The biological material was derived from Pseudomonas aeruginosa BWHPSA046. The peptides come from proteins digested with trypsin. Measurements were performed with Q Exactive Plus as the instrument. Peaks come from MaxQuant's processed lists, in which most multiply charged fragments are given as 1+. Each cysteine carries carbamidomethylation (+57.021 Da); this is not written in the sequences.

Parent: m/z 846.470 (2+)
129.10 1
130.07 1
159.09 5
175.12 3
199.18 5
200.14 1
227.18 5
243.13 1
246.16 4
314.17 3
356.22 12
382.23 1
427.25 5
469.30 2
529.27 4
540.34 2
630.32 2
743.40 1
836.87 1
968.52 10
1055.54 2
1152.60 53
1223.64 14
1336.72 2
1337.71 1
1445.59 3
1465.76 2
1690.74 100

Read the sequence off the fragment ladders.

At charge 2+, a precursor m/z of 846.470 gives a neutral mass of 1690.925 Da.

With water plus a proton (19.018) as the starting point, the y ladder from the C-terminus reads:
y1 175.12: +156.10 = R
y? 529.27: +354.15 = an unresolved gap
y? 630.32: +101.05 = T
y? 968.52: +338.20 = an unresolved gap
y? 1055.54: +87.02 = S
y? 1152.60: +97.06 = P
y? 1223.64: +71.04 = A
y? 1336.72: +113.08 = L/I
y? 1465.76: +129.04 = E
Delta mass, final y ion to intact peptide (MH+): 226.17 = a gap consistent with L/I + L/I

b ions, from the N-terminus, starting at a proton (1.007):
b2 227.18: +226.17 = a gap consistent with L/I + L/I
b3 356.22: +129.04 = E
b4 469.30: +113.08 = L/I
b5 540.34: +71.04 = A

The steps fix [gap 226.17]ELAPS[gap 338.20]T[gap 354.15]R, where a mass stands for residues that they leave open. Each L may be isoleucine.

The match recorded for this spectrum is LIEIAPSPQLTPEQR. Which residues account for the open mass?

Gap 226.17 -> LI (226.168)
Gap 338.20 -> PQL (338.195)
Gap 354.15 -> PEQ (354.154)
Total: 1690.925 Da calculated, 1690.925 Da from the precursor.

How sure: very strong
Interpreted peaks:
mz,ion
1152.60,y10
1223.64,y11
356.22,b3
968.52,y8
427.25,int(IEIA)
199.18,a2
227.18,b2
529.27,y4
314.17,int(EIA)
175.12,y1
469.30,b4
1055.54,y9
1465.76,y13
1336.72,y12
630.32,y5
540.34,b5
243.13,int(IE)